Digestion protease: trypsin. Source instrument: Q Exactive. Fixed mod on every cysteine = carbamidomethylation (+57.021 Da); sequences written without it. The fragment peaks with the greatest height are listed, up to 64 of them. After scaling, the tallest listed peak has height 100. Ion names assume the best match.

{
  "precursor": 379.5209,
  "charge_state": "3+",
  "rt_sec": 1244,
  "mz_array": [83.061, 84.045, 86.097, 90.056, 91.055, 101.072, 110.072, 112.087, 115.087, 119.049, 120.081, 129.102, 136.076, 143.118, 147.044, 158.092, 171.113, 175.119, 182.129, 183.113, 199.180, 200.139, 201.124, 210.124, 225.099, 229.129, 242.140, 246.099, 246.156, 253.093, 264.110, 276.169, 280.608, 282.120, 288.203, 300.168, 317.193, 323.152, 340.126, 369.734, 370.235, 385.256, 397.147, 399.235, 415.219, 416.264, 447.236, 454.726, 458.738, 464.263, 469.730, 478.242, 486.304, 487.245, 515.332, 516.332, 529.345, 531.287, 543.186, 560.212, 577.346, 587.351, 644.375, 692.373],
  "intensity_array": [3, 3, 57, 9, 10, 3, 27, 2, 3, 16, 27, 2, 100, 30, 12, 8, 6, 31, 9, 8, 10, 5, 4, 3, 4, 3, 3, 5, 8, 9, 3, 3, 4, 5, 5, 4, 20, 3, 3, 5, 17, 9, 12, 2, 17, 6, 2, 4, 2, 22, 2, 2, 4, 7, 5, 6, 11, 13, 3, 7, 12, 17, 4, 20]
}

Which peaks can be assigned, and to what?
m/z 175.119: y1+
m/z 246.156: y2+
m/z 317.193: y3+
m/z 464.263: y4+
m/z 577.346: y5+
m/z 692.373: y6+
m/z 415.219: y7++
m/z 458.738: y8++
m/z 487.245: y9++
m/z 560.212: b5+
m/z 280.608: b5++
m/z 158.092: y1-NH3+
m/z 229.129: y2-NH3+
m/z 300.168: y3-NH3+
m/z 447.236: y4-NH3+
m/z 478.242: y9-H2O++
m/z 225.099: internal SH
m/z 253.093: internal HD
m/z 264.110: internal GSH-H2O
m/z 282.120: internal GSH
m/z 340.126: internal SHD
m/z 397.147: internal GSHD
m/z 86.097: immonium L/I
m/z 110.072: immonium H
m/z 112.087: immonium R-NH3
m/z 120.081: immonium F
m/z 136.076: immonium Y

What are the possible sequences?
* YGSHDIFAAR | high